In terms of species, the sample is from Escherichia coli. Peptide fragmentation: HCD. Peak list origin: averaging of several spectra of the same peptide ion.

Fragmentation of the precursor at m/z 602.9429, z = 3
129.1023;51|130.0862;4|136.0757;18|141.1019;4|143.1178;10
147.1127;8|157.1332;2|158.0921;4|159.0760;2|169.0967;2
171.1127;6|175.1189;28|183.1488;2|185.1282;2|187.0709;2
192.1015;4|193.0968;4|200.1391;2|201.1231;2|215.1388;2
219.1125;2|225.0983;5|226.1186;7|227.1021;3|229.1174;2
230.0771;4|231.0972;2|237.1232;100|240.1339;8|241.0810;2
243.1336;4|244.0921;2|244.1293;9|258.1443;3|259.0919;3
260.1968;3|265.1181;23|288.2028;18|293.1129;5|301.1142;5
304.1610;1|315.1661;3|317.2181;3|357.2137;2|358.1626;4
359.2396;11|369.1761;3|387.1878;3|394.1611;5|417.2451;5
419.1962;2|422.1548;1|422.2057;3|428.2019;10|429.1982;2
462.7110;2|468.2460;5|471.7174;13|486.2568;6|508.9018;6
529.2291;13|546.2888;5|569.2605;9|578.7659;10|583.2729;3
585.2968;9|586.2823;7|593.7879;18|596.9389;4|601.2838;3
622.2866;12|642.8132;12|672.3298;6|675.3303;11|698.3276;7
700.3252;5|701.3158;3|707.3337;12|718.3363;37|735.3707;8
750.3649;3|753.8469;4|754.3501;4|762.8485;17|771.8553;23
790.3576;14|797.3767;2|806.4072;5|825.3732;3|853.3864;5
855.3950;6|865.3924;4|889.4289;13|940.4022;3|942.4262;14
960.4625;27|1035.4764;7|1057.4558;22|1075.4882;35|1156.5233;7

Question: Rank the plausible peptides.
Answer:
1. TYEEKVN(+0.98)SHN(+0.98)GEELR, 99%

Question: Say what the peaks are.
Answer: 136.0757 -> imm Y, 158.0921 -> y1-NH3, 159.0760 -> internal-GE-CO, 175.1189 -> y1, 187.0709 -> internal-GE, 215.1388 -> internal-EL-CO, 225.0983 -> internal-SH, 231.0972 -> internal-EE-CO, 237.1232 -> a2, 240.1339 -> internal-EK-H2O, 241.0810 -> internal-EE-H2O, 243.1336 -> internal-EL, 258.1443 -> internal-EK, 259.0919 -> internal-EE, 265.1181 -> b2, 288.2028 -> y2, 293.1129 -> internal-YE, 357.2137 -> internal-EKV, 369.1761 -> internal-EEK-H2O, 387.1878 -> internal-EEK, 394.1611 -> b3, 417.2451 -> y3, 419.1962 -> y7-H2O²⁺, 422.1548 -> internal-YEE, 428.2019 -> y7²⁺, 429.1982 -> internal-GEEL, 462.7110 -> y8-H2O²⁺, 471.7174 -> y8²⁺, 486.2568 -> internal-EEKV, 529.2291 -> y9²⁺, 546.2888 -> y4, 569.2605 -> y14³⁺, 578.7659 -> y10²⁺, 585.2968 -> y5-H2O, 586.2823 -> y5-NH3, 596.9389 -> precursor-H2O³⁺, 642.8132 -> y11²⁺, 698.3276 -> y12-H2O²⁺, 700.3252 -> y6-H2O, 701.3158 -> y6-NH3, 707.3337 -> y12²⁺, 718.3363 -> y6, 750.3649 -> b6, 762.8485 -> y13-H2O²⁺, 771.8553 -> y13²⁺, 853.3864 -> y14²⁺, 855.3950 -> y7, 865.3924 -> b7, 942.4262 -> y8, 1057.4558 -> y9, 1156.5233 -> y10